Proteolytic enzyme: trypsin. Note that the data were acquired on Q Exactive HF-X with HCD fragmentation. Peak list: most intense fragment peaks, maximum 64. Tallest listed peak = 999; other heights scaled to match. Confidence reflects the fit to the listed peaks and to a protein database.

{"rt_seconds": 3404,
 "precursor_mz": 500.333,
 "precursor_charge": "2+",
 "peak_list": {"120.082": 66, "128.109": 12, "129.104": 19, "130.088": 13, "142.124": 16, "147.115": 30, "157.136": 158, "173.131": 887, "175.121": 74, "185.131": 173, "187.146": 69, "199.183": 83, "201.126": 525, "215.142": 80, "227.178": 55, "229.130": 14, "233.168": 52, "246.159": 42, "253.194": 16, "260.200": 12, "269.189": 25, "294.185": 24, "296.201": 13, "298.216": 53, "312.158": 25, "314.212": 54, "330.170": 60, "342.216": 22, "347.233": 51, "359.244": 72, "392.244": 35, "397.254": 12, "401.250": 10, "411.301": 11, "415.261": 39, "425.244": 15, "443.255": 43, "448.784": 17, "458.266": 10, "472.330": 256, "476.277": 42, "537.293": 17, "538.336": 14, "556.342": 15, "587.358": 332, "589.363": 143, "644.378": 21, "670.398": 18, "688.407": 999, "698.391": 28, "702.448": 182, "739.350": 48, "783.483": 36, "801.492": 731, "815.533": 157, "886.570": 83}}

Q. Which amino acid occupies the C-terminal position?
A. Lysine, symbol K.

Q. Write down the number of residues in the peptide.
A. Residues: 9.

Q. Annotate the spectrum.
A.
  147.12 y1 +K
  260.20 y2 +L
  347.23 y3 +S
  476.28 y4 +E
  589.36 y5 +L
  702.45 y6 +L
  815.53 y7 +I
  886.57 y8 +A
  185.13 b2 +LA
  298.22 b3 +I
  411.30 b4 +L
  129.10 y1-H2O
  130.09 y1-NH3
  458.27 y4-H2O
  157.14 a2

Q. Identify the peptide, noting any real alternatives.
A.
- LAILLESLK, probability 0.99
Probable second peptide in the scan: SLITDIIAR, 2+, precursor 501.31. Ions: y1 175.12, b2 201.13, y2 246.16, b3 314.21, y3 359.24, b4 415.26, y4 472.33, y5 587.36, y6 688.41, y7 801.49